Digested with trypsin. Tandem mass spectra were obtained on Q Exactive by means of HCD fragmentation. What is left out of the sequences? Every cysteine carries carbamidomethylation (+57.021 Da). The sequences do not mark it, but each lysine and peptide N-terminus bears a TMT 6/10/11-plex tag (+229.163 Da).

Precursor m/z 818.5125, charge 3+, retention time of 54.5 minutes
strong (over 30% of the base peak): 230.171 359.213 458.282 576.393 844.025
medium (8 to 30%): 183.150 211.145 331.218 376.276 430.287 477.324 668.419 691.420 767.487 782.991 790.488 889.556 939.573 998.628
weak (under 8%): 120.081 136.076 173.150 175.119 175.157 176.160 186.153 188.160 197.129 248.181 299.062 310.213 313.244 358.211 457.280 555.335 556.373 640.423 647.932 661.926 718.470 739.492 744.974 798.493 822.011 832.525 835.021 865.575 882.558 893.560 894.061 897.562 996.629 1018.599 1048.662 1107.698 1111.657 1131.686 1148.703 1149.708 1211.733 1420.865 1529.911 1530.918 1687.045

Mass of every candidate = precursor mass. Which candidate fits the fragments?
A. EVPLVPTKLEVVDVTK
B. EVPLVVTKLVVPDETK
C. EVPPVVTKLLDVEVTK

Option A.

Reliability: 0.99
Fragment matches: int(PL-CO) = 183.150; int(VP) = 197.129; int(PL) = 211.145; tag ion = 230.171; int(VPL) = 310.213; a_1 = 331.218; b_1 = 359.213; y_1 = 376.276; a_2 = 430.287; b_2 = 458.282; y_2 = 477.324; b_3 = 555.335; y_3 = 576.393; a_4 = 640.423; b_8(2+) = 661.926; b_4 = 668.419; y_4 = 691.420; b_9(2+) = 718.470; a_5 = 739.492; y_9(2+) = 744.974; b_5 = 767.487; b_10(2+) = 782.991; y_5 = 790.488; int(PTKLE) = 798.493; b_11(2+) = 832.525; y_11-H2O(2+) = 835.021; y_11(2+) = 844.025; int(PLVPTK) = 865.575; y_6 = 889.556; y_12(2+) = 893.560; y_12(2+) M+1 = 894.061; int(PTKLEV) = 897.562; b_13(2+) = 939.573; y_14(2+) = 998.628; y_7 = 1018.599; y_8 = 1131.686; y_11 = 1687.045